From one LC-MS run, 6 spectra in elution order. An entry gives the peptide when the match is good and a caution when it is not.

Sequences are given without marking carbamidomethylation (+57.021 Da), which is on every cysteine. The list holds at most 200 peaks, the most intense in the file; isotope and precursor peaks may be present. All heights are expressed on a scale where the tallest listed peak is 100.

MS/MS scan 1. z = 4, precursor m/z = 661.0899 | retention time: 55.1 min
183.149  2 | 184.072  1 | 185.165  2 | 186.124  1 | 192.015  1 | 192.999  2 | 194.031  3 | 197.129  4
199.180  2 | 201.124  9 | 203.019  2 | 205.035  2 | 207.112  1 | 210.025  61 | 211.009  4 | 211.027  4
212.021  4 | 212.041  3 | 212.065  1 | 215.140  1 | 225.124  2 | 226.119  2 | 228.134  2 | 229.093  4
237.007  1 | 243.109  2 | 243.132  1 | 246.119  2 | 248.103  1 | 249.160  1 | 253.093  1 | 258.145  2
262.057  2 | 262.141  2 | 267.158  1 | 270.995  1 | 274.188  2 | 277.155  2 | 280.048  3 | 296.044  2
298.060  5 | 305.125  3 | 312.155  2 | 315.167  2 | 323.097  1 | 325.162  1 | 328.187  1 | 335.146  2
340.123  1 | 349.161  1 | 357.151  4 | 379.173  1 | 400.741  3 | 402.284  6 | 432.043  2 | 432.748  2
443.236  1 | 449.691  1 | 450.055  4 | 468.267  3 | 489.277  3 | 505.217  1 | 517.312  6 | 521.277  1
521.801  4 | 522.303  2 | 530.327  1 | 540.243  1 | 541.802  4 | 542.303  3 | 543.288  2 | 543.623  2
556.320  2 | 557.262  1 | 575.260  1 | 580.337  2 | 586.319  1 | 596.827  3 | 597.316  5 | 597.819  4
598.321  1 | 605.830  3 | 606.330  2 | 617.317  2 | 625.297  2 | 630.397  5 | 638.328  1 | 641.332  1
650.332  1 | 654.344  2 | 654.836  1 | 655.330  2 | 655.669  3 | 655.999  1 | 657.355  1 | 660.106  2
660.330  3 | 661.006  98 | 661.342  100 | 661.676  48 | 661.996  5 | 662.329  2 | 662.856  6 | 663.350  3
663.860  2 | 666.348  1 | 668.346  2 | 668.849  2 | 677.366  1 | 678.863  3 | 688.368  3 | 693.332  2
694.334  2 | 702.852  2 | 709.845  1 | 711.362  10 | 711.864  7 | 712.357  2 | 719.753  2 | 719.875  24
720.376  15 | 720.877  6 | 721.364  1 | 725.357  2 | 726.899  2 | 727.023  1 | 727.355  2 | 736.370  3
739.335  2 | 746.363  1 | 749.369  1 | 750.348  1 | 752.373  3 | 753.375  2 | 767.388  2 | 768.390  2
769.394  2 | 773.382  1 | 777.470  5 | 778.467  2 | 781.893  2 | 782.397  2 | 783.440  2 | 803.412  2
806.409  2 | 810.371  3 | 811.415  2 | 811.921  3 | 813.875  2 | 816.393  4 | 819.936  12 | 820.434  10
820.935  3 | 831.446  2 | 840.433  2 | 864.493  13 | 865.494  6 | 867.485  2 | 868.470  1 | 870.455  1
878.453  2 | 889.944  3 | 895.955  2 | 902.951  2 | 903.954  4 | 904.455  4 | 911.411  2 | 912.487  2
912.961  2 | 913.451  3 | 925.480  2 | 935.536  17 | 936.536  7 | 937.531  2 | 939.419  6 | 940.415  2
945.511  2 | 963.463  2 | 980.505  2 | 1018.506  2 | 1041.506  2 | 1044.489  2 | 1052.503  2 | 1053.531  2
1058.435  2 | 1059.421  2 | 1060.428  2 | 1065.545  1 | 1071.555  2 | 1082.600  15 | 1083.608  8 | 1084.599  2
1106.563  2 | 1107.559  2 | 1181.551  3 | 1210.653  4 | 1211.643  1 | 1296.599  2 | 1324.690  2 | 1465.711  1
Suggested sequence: TQ(deam)ETQEIRTLNNQFASFIDKVR with an M+2 precursor (toss-up) / TQETQ(deam)EIRTLNNQFASFIDKVR with an M+2 precursor (long shot) / TQETQEIRTLNNQFASFIDKVR with an M+3 precursor (long shot)
Peak assignments for the first candidate: 274.188 -> y2 | 402.284 -> y3 | 517.312 -> y4 | 630.397 -> y5 | 777.470 -> y6 | 864.493 -> y7 | 432.748 -> y7(2+) | 935.536 -> y8 | 468.267 -> y8(2+) | 1082.600 -> y9 | 541.802 -> y9(2+) | 1210.653 -> y10 | 605.830 -> y10(2+) | 1324.690 -> y11 | 662.856 -> y11(2+) | 719.875 -> y12(2+) | 596.827 -> y10-18(2+) | 597.316 -> y10-17(2+) | 654.344 -> y11-17(2+) | 711.362 -> y12-17(2+) | 1053.531 -> b18-17(2+) | 357.151 -> internal-NNQ | 542.303 -> y9(2+)+i | 597.819 -> y10-17(2+)+i | 598.321 -> y10-17(2+)+2i | 606.330 -> y10(2+)+i | 711.864 -> y12-17(2+)+i | 720.376 -> y12(2+)+i | 720.877 -> y12(2+)+2i | 778.467 -> y6+i | 865.494 -> y7+i | 936.536 -> y8+i | 1083.608 -> y9+i

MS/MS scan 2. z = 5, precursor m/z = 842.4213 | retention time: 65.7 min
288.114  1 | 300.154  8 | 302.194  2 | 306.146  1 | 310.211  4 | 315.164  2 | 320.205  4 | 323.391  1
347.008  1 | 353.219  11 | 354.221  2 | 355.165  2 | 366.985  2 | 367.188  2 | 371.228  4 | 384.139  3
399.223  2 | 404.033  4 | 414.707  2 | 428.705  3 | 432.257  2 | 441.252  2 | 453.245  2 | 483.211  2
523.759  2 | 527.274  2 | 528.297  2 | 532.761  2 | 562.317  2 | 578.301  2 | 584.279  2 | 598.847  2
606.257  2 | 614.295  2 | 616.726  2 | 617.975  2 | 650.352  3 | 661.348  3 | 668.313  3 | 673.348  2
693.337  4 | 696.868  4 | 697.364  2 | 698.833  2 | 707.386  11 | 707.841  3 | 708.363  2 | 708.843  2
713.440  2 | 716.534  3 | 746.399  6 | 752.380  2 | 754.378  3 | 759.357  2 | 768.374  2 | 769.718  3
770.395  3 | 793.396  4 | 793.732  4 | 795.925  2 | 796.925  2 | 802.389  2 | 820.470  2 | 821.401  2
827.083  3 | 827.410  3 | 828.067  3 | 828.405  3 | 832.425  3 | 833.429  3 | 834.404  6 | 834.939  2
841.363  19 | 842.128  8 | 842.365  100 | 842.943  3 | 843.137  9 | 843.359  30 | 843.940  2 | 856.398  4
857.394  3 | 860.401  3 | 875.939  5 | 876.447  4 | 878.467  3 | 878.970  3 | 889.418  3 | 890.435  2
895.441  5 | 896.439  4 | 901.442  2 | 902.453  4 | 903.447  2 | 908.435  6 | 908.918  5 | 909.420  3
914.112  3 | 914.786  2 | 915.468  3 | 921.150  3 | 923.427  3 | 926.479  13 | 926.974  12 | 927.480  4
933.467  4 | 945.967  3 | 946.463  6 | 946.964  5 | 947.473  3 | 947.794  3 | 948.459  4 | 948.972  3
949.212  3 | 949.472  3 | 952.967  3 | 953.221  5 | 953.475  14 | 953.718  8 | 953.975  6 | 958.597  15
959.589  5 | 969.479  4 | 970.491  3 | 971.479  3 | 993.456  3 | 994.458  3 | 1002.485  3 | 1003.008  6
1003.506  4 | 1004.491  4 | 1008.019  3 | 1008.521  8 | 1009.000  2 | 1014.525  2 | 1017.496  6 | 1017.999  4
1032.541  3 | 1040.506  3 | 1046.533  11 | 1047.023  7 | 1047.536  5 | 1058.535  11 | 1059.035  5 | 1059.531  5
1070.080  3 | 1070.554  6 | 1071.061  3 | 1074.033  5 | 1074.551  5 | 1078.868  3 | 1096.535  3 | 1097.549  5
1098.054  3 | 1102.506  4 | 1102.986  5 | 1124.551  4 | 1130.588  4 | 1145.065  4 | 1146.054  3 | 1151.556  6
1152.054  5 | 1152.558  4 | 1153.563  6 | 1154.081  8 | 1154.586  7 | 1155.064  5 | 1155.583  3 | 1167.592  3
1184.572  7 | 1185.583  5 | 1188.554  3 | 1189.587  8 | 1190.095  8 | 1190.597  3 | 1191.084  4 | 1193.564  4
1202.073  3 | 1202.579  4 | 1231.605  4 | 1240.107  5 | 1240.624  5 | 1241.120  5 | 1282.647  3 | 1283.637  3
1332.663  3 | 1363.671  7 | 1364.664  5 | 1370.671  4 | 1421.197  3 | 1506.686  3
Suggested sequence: ELGVPIVMHDYLTGGFTANTSLSHYCRDN(deam)GLLLHIHR (likely)
Peak assignments: 562.317 -> y4 | 958.597 -> y8 | 320.205 -> y8(3+) | 946.463 -> y15(2+) | 1003.008 -> y16(2+) | 1046.533 -> y17(2+) | 1154.081 -> y19(2+) | 769.718 -> y19(3+) | 1189.587 -> y20(2+) | 793.396 -> y20(3+) | 1240.107 -> y21(2+) | 827.083 -> y21(3+) | 1370.671 -> y24(2+) | 914.112 -> y24(3+) | 1421.197 -> y25(2+) | 947.794 -> y25(3+) | 300.154 -> b3 | 399.223 -> b4 | 1145.065 -> y19-18(2+) | 1231.605 -> y21-17(2+) | 754.378 -> b14-18(2+) | 371.228 -> a4 | 306.146 -> internal-GFT | 310.211 -> internal-VPI | 441.252 -> internal-PIVM | 693.337 -> internal-PIVMHD | 793.732 -> y20(3+)+i | 827.410 -> y21(3+)+i | 946.964 -> y15(2+)+i | 947.473 -> y15(2+)+2i | 1003.506 -> y16(2+)+i | 1154.586 -> y19(2+)+i | 1190.095 -> y20(2+)+i | 1190.597 -> y20(2+)+2i

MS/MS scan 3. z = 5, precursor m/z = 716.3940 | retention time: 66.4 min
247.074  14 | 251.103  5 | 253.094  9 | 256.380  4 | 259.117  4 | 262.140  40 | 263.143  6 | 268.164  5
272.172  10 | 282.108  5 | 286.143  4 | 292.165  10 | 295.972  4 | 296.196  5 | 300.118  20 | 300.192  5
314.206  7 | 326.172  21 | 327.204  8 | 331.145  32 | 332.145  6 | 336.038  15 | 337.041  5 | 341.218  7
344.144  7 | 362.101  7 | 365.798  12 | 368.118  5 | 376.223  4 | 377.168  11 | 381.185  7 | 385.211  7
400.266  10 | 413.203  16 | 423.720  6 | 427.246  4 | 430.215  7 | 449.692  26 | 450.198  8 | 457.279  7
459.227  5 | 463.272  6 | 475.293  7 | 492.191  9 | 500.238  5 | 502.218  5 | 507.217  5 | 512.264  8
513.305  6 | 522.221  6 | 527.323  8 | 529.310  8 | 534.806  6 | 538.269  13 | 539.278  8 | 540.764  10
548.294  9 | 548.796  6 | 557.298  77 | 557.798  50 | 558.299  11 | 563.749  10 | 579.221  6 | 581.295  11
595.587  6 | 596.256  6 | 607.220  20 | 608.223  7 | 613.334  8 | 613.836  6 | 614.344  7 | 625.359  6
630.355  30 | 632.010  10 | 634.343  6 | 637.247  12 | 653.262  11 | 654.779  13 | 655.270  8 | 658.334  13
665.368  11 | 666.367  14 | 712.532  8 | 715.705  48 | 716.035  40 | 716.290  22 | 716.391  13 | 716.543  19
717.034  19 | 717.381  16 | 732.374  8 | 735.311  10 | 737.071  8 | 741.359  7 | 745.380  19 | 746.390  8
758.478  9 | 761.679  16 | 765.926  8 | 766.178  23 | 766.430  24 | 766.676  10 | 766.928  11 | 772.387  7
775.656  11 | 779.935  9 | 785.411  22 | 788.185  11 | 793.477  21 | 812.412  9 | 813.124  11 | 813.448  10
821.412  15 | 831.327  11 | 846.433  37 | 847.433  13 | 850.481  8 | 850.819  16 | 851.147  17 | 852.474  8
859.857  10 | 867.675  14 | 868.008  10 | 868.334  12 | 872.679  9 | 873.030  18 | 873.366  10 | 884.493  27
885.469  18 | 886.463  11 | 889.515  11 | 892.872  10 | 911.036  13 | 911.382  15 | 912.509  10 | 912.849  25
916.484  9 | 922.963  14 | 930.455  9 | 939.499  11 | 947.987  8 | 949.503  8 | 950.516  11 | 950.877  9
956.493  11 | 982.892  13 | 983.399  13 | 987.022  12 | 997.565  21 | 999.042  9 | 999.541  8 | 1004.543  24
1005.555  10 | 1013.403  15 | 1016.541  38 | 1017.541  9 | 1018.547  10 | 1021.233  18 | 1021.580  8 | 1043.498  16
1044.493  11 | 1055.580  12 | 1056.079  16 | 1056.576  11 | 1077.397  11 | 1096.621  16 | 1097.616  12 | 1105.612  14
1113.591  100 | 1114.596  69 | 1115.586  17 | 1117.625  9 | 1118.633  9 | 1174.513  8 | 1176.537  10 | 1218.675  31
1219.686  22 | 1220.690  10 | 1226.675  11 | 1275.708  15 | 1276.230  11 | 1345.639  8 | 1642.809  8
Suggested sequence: GCIVSPDLSVLNLVIVKKGENDLPGLTDTEKPR with an M+1 precursor (very likely)
Formula: C156H266N42O51S
Peak assignments: 272.172 -> y2 | 400.266 -> y3 | 529.310 -> y4 | 630.355 -> y5 | 745.380 -> y6 | 846.433 -> y7 | 423.720 -> y7(2+) | 1016.541 -> y9 | 1113.591 -> y10 | 557.298 -> y10(2+) | 1226.675 -> y11 | 821.412 -> y15(2+) | 885.469 -> y16(2+) | 949.503 -> y17(2+) | 999.042 -> y18(2+) | 666.367 -> y18(3+) | 1055.580 -> y19(2+) | 737.071 -> y20(3+) | 1218.675 -> y22(2+) | 850.481 -> y23(3+) | 912.509 -> y25(3+) | 331.145 -> b3 | 430.215 -> b4 | 1118.633 -> b21(2+) | 613.334 -> y5-17 | 548.294 -> y10-18(2+) | 812.412 -> y15-18(2+) | 1096.621 -> y20-17(2+) | 268.164 -> internal-LPG | 282.108 -> internal-SPD-18 | 300.118 -> internal-SPD | 300.192 -> internal-IVS | 326.172 -> internal-PDL | 327.204 -> internal-VLN | 341.218 -> internal-LNL | 413.203 -> internal-SPDL | 625.359 -> internal-PDLSVL | 332.145 -> b3+i | 548.796 -> y10-18(2+)+i | 557.798 -> y10(2+)+i | 558.299 -> y10(2+)+2i | 746.390 -> y6+i | 847.433 -> y7+i | 850.819 -> y23(3+)+i | 851.147 -> y23(3+)+2i | 912.849 -> y25(3+)+i | 999.541 -> y18(2+)+i | 1017.541 -> y9+i | 1018.547 -> y9+2i | 1056.079 -> y19(2+)+i | 1056.576 -> y19(2+)+2i | 1114.596 -> y10+i

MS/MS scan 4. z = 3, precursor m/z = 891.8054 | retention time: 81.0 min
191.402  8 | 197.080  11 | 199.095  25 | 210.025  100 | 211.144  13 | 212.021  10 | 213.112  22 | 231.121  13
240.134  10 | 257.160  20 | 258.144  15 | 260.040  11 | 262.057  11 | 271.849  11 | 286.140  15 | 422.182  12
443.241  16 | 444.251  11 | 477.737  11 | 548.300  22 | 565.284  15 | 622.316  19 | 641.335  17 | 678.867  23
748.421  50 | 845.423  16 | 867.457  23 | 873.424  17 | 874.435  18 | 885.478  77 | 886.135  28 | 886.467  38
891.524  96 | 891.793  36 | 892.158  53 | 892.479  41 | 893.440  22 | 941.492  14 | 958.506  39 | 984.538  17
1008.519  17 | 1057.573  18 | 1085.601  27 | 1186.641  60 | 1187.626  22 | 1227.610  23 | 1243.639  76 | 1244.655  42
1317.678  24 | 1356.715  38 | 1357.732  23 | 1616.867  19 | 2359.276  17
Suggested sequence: (carb)-VINDRFGIVEGLMTTVHSITATQK (very likely)
Formula: C116H193N33O37S
Peak assignments: 548.300 -> y5 | 748.421 -> y7 | 885.478 -> y8 | 443.241 -> y8(2+) | 984.538 -> y9 | 1085.601 -> y10 | 1186.641 -> y11 | 1317.678 -> y12 | 641.335 -> b5 | 845.423 -> b7 | 958.506 -> b8 | 1057.573 -> b9 | 1243.639 -> b11 | 622.316 -> b11(2+) | 1356.715 -> b12 | 678.867 -> b12(2+) | 257.160 -> y2-18 | 258.144 -> y2-17 | 867.457 -> y8-18 | 1008.519 -> y19-17(2+) | 941.492 -> b8-17 | 886.135 -> precursor-17(3+) | 286.140 -> internal-VEG | 886.467 -> precursor-17(3+)+i

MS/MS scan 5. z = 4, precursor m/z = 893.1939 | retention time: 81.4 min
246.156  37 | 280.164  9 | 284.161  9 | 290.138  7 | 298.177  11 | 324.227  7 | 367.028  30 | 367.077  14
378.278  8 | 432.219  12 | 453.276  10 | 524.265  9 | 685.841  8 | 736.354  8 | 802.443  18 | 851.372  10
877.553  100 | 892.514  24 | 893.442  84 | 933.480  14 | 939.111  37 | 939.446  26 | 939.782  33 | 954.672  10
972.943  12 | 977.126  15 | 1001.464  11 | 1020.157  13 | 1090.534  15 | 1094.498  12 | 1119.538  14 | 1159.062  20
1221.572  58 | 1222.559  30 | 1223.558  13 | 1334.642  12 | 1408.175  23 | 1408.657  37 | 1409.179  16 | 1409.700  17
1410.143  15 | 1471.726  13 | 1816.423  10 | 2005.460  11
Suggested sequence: ITSPLLEPSSVEKIMEIDDHIGCAMSGLIADAR with an M+1 precursor (very likely)
Formula: C152H254N40O52S3
Peak assignments: 246.156 -> y2 | 432.219 -> y4 | 802.443 -> y8 | 933.480 -> y9 | 1221.572 -> y12 | 1334.642 -> y13 | 1471.726 -> y14 | 736.354 -> y14(2+) | 851.372 -> y16(2+) | 1094.498 -> y20(2+) | 1408.175 -> y26(2+) | 939.111 -> y26(3+) | 284.161 -> b3-18 | 280.164 -> internal-SPL-18 | 298.177 -> internal-SPL | 324.227 -> internal-PLL | 939.446 -> y26(3+)+i | 939.782 -> y26(3+)+2i

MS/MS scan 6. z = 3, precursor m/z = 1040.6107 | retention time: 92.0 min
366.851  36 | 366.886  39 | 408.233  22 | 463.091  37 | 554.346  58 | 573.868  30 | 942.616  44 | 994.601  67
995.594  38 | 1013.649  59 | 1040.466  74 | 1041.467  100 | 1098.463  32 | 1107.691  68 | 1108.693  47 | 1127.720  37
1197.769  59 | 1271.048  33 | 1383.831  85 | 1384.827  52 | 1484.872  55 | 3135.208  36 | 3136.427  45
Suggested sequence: TTQLRAPLLIIAEDVTGEALATLVVNKLR with an M+1 precursor (very likely)
Formula: C139H244N38O42
Peak assignments: 942.616 -> y8 | 1013.649 -> y9 | 1197.769 -> y11 | 1383.831 -> y13 | 1484.872 -> y14 | 994.601 -> b9 | 1107.691 -> b10 | 554.346 -> b10(2+) | 1108.693 -> b10+i | 1384.827 -> y13+i

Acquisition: The sample under study is from Arabidopsis thaliana. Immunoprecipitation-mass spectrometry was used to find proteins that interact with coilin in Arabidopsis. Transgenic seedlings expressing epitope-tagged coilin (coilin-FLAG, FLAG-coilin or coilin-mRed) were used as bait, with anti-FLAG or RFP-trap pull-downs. Recorded for this sample: strain: Col-0; material: seedlings; time: 2 weeks old. Enzymatic digestion was performed using trypsin. Recorded with HCD fragmentation (instrument: Q Exactive).